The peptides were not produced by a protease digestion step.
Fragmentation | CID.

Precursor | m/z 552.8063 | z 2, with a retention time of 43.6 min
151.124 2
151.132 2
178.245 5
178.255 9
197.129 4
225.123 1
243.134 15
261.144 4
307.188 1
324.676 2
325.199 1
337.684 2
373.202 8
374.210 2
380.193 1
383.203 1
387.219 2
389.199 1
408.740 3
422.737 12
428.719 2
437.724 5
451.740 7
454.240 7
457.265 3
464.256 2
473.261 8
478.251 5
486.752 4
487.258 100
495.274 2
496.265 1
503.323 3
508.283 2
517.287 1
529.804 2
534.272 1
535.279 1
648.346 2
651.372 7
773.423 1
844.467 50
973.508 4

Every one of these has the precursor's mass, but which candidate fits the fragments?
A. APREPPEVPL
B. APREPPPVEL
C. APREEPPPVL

B, namely APREPPPVEL. Count of matched b and y ions: 10 for A, 13 for B and 8 for C.

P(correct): 99%
Annotation: 487.258 b9^2; 844.467 b8; 243.134 y2-H2O; 422.737 b8^2; 373.202 b7^2; 454.240 b4; 651.372 y6; 478.251 b9-H2O^2; 973.508 b9; 261.144 y2; 197.129 internal PV; 457.265 y4; 648.346 b6; 324.676 b6^2; 508.283 y9-H2O^2; 534.272 b5-NH3; 517.287 y9^2; 307.188 b3-H2O; 383.203 internal PRE; 325.199 b3